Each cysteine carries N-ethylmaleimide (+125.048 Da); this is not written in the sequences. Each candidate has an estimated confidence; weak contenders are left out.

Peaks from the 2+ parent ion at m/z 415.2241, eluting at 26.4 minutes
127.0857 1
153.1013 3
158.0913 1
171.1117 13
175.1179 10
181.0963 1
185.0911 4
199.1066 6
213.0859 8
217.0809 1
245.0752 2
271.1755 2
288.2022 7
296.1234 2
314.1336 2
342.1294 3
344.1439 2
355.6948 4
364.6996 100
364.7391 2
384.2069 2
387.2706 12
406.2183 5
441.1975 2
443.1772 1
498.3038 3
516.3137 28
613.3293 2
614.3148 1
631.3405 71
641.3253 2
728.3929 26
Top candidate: TPDEVIR (confidence 0.99)
Modifications: none
Monoisotopic mass: 828.4341 Da
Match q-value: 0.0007
Precursor neutral mass: 828.434 Da
Fragment annotation:
364.6996: y6²⁺
631.3405: y5
516.3137: y4
728.3929: y6
171.1117: a2
387.2706: y3
175.1179: y1
213.0859: internal PD
288.2022: y2
199.1066: b2
406.2183: parent-H2O²⁺
185.0911: internal PD-CO
355.6948: y6-H2O²⁺
342.1294: internal PDE
498.3038: y4-H2O
441.1975: internal PDEV
613.3293: y5-H2O
245.0752: internal DE
314.1336: b3
344.1439: internal DEV
271.1755: y2-NH3
296.1234: b3-H2O
443.1772: b4
217.0809: internal DE-CO
614.3148: y5-NH3
181.0963: b2-H2O
158.0913: y1-NH3

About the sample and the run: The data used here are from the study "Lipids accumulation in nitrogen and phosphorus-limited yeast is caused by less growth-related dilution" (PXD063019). The study's record names Yarrowia lipolytica and Rhodotorula toruloides. Enzyme used for proteolysis: trypsin. The peptide ions were fragmented by HCD.